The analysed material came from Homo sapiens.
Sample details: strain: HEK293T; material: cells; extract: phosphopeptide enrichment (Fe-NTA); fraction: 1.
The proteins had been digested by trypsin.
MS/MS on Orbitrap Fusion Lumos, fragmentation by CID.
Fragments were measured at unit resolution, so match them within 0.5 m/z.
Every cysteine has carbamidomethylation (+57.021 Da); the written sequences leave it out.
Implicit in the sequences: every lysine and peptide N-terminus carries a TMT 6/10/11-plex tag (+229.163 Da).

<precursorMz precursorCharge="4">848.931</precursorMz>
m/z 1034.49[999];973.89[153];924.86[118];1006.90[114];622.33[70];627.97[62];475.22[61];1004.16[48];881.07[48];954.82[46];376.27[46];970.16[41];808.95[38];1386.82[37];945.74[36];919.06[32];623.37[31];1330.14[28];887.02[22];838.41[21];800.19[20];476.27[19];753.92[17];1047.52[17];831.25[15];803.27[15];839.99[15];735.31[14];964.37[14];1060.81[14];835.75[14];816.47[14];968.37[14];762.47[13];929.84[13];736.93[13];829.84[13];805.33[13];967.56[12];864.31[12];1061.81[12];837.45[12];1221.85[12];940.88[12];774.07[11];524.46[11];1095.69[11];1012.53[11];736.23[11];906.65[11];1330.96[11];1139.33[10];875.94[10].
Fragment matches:
  376.27 y1
  475.22 y2
  622.33 y3
  1386.82 y10
  1004.16 b15++
  476.27 y2 iso1
  623.37 y3 iso1
Peptide matches:
1) S[Phospho]VPNT[Phospho]PLRPNQQSVVNSSFSELFVK (prob. 55%)
2) SVPNT[Phospho]PLRPNQQS[Phospho]VVNSSFSELFVK (prob. 15%)
3) S[Phospho]VPNTPLRPNQQS[Phospho]VVNSSFSELFVK (prob. 5%)
4) SVPNT[Phospho]PLRPNQQSVVNSS[Phospho]FSELFVK (prob. 5%)
The site of the modification is ambiguous.